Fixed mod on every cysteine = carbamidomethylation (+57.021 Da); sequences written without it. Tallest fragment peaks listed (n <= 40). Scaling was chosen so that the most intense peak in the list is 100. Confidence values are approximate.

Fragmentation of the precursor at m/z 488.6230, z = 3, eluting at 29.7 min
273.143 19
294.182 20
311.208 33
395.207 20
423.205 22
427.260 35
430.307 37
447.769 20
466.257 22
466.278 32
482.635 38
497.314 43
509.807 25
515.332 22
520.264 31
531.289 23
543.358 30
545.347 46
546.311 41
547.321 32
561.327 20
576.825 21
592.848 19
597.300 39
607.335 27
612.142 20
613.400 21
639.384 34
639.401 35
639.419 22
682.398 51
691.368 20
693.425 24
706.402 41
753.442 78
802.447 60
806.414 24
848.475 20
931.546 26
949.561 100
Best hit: SVSKLPVAHDGLLK [45%]
Interpreted peaks:
430.307	y_4
466.278	y_9-H2O++
497.314	b_5-H2O
639.384	y_12++
682.398	y_6
693.425	b_7-H2O
931.546	y_9-H2O
949.561	y_9

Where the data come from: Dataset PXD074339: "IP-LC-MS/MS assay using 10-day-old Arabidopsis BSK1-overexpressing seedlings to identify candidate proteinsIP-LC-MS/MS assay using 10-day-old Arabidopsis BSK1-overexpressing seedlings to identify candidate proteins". The sample was sourced from Arabidopsis thaliana. The sample: material: seedlings; time: 10 days; extract: anti-GFP immunoprecipitation. Digestion protease: trypsin. MS2 spectra: CID, acquired on timsTOF Pro.